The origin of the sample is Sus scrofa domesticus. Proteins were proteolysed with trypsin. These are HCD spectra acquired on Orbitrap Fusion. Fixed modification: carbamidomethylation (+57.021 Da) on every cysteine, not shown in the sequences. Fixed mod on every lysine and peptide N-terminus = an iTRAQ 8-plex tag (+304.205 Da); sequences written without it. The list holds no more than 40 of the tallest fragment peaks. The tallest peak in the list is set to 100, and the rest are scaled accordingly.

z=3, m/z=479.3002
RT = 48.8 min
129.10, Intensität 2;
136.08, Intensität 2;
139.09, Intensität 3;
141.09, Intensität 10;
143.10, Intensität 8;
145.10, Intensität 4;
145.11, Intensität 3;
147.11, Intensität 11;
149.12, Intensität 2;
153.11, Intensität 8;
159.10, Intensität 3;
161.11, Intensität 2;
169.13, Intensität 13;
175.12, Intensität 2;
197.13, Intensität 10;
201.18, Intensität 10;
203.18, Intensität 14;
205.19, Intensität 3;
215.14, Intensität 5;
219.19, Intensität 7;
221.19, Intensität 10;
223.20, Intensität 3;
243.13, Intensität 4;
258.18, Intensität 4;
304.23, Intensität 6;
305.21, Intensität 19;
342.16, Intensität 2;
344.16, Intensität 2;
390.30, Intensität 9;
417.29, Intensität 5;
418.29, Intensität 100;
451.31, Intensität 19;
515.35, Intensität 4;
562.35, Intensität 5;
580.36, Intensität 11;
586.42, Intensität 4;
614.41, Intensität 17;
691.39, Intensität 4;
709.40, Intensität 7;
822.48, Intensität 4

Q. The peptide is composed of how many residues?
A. Residues: 7.

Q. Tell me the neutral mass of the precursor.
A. That works out to 1434.879 Da: (m/z − 1.00728) × 3.

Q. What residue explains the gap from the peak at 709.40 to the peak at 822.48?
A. Gap: 113.08 | Match: leucine or isoleucine (L/I) | Residue mass: 113.08

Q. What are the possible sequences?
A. IPVLEEK
Confidence: 99%

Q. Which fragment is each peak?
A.
y1 451.31
y2 580.36
y3 709.40
y4 822.48
b1 418.29
b2 515.35
b3 614.41
y2-H2O 562.35
y3-H2O 691.39
a1 390.30
a3 586.42
internal-PV-CO 169.13
internal-PV 197.13
internal-LE-CO 215.14
internal-LE 243.13

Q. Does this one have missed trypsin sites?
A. None present.

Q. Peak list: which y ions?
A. y1, y2, y3 and y4.

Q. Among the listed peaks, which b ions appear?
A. b1, b2 and b3.

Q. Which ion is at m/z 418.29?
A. mz=418.29; ion=b1; description=the first residue (I), charge 1+